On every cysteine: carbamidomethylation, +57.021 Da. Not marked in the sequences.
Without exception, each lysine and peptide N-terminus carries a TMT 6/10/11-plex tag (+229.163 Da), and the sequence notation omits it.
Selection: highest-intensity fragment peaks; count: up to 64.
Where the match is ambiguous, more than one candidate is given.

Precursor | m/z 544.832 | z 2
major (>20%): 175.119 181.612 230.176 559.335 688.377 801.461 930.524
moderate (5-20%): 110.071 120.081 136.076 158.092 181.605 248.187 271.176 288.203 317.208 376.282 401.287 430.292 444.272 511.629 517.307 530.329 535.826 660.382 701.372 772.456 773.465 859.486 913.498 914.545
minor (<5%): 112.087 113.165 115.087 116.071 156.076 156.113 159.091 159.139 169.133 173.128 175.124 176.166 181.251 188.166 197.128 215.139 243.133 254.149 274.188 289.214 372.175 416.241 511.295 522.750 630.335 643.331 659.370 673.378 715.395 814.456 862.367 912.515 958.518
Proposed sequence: SLEEIIR (confident, 98%)
Monoisotopic mass: 1087.6440 Da; Matched intensity: 47%; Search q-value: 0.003; Order not shown by the fragments: none
Assigned peaks:
ion	m/z
y1 +R	175.119
y2 +I	288.203
y3 +I	401.287
y4 +E	530.329
y5 +E	659.370
y6 +L	772.456
b1 +S	317.208
b2 +L	430.292
b3 +E	559.335
b4 +E	688.377
b5 +I	801.461
b6 +I	914.545
y1-NH3	158.092
y2-NH3	271.176
a4	660.382
a5	773.465
p-H2O²⁺	535.826
internal LE-CO	215.139
internal LE	243.133
internal LEE	372.175
imm. R-NH3	112.087

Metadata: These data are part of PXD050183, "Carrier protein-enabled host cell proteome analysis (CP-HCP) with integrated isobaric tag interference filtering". The biological source of the sample is Escherichia coli. Experimental condition: strain: DH5-alpha; material: cell lysate digest; medium: LB broth. Proteins were proteolysed with trypsin. Instrument: Orbitrap Fusion; fragmentation: HCD.